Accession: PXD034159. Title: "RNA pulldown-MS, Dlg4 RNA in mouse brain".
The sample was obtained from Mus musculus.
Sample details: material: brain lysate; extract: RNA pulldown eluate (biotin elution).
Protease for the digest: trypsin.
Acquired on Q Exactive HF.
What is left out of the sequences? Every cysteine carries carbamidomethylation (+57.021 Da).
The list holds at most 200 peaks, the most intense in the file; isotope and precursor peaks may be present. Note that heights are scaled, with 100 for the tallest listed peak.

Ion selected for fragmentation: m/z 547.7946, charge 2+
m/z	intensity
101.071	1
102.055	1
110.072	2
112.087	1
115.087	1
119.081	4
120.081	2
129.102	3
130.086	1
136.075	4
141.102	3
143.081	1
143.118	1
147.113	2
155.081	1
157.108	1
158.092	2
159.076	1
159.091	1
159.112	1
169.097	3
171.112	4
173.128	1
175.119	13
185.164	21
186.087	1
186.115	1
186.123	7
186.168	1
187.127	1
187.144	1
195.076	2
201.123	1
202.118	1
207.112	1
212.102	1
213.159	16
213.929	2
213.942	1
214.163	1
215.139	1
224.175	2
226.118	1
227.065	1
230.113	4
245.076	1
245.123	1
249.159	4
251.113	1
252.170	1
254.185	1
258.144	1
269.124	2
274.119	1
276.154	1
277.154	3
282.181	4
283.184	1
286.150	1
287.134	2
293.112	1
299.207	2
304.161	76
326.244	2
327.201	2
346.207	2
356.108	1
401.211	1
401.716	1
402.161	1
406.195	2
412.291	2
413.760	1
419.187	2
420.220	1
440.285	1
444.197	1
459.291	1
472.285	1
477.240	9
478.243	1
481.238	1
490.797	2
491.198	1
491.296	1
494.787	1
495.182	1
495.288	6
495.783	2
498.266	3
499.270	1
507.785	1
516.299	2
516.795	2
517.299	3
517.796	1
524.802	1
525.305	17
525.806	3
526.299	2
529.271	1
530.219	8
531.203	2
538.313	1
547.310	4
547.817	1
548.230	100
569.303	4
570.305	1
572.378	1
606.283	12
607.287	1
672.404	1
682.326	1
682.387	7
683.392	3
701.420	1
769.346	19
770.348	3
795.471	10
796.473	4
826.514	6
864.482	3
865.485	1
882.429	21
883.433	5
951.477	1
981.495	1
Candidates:
- LVIYEGGTSR - high
Modifications: none | Molecular formula: C48H79N13O16 | Monoisotopic mass: 1093.5768 Da | Precursor mass error: -1.9 ppm | Matched intensity: 27% | Cleavages seen: 7 of 9 | Protein: Advillin (Avil, O88398) | Location: 493-502 | Species: Mus musculus | Measured neutral mass: 1093.575 Da
Identified fragments:
m/z 175.119: y(1)
m/z 420.220: y(4)
m/z 477.240: y(5)
m/z 606.283: y(6)
m/z 769.346: y(7)
m/z 882.429: y(8)
m/z 981.495: y(9)
m/z 213.159: b(2)
m/z 326.244: b(3)
m/z 157.108: y(1)-H2O
m/z 158.092: y(1)-NH3
m/z 245.123: y(2)-NH3
m/z 185.164: a(2)
m/z 406.195: int IYE
m/z 102.055: imm. E
m/z 112.087: imm. R-NH3
m/z 136.075: imm. Y
m/z 214.163: b(2) 13C
m/z 478.243: y(5) 13C
m/z 607.287: y(6) 13C
m/z 770.348: y(7) 13C
m/z 883.433: y(8) 13C